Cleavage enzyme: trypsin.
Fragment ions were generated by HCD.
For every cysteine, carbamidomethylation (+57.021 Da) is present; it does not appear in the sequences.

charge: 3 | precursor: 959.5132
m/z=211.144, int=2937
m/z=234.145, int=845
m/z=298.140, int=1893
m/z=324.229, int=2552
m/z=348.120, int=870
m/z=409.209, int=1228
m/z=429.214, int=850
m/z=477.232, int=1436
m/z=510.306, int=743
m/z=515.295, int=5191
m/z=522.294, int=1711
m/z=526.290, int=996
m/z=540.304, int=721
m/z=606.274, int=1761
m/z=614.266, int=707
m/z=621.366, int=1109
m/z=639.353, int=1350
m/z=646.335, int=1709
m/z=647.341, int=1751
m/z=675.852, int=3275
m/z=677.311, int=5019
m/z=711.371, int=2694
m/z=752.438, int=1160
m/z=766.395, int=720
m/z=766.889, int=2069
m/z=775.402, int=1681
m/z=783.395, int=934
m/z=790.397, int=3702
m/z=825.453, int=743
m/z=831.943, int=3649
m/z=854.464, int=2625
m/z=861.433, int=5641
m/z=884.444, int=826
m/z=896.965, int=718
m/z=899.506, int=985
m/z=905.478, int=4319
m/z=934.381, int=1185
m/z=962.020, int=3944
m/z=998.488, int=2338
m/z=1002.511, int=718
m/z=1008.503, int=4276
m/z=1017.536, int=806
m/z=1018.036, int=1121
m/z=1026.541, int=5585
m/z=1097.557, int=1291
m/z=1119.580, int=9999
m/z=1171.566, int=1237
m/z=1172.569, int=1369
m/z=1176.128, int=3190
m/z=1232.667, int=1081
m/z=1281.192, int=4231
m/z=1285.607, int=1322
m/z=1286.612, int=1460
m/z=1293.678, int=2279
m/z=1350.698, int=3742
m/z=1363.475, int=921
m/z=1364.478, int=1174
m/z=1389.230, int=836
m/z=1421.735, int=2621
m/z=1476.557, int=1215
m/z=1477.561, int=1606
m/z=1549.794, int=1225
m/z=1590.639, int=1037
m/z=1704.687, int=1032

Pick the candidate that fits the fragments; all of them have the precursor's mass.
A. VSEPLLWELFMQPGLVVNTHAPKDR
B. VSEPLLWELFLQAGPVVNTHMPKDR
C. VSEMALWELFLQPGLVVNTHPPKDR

VSEPLLWELFLQAGPVVNTHMPKDR, choice B. How many b and y ions does each candidate match? 12 for A, 25 for B and 3 for C.

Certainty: 99%
Matched peaks: 211.14 int. PL | 298.14 b3-H2O | 324.23 int. PLL | 429.21 int. LWE | 510.31 int. PLLW | 515.30 y4 | 526.29 b5 | 621.37 b6-H2O | 639.35 int. PLLWE | 646.34 y5 | 647.34 y11++ | 675.85 y12++ | 711.37 y13++ | 752.44 int. PLLWEL | 766.40 y14-H2O++ | 766.89 y14-NH3++ | 775.40 y14++ | 783.40 y6 | 825.45 b7 | 831.94 y15++ | 854.46 y22+++ | 884.44 y7 | 896.97 y16-NH3++ | 905.48 y16++ | 962.02 y17++ | 998.49 y8 | 1017.54 y18-H2O++ | 1018.04 y18-NH3++ | 1026.54 y18++ | 1097.56 y9 | 1119.58 y19++ | 1176.13 y20++ | 1232.67 y21++ | 1281.19 y22++ | 1293.68 y11 | 1350.70 y12 | 1389.23 y24++ | 1421.74 y13 | 1549.79 y14